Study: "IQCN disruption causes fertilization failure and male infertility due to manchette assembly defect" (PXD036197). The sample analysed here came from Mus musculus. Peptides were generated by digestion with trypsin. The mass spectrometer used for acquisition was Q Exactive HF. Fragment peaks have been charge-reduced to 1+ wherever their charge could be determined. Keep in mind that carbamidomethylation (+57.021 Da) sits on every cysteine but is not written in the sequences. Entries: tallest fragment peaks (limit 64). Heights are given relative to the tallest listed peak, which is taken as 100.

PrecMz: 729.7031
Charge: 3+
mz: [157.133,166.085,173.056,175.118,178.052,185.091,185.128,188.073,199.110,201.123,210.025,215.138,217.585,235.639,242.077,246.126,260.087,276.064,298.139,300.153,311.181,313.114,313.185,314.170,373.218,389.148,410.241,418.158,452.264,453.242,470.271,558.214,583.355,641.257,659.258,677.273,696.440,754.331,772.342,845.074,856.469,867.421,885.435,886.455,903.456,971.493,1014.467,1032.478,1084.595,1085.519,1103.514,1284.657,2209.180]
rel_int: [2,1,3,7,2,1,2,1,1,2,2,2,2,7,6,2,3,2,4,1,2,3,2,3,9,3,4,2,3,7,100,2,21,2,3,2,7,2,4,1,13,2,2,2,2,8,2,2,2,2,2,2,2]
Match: DGSASGTTLLEALDCILPPTR (confidence 99%)
Modifications: only the fixed ones
Chemical formula: C92H155N25O34S
Share of listed intensity explained: 85%
Backbone bonds with an ion: 14 of 20
Protein's organism: Mus musculus
Fragment assignments: y1 175.118 | y3 373.218 | y4 470.271 | y4²⁺ 235.639 | y5 583.355 | y6 696.440 | y7 856.469 | y8 971.493 | y11 1284.657 | b2 173.056 | b3 260.087 | b5 418.158 | b8 677.273 | b11 1032.478 | b12 1103.514 | y4-H2O 452.264 | y4-NH3 453.242 | b3-H2O 242.077 | b4-H2O 313.114 | b7-H2O 558.214 | b8-H2O 659.258 | b9-H2O 772.342 | b10-H2O 885.435 | b11-H2O 1014.467 | b12-H2O 1085.519 | internal-AL-CO 157.133 | internal-AL 185.128 | internal-TL 215.138 | internal-DC 276.064 | internal-ALD 300.153 | internal-LEA 314.170 | internal-LDC 389.148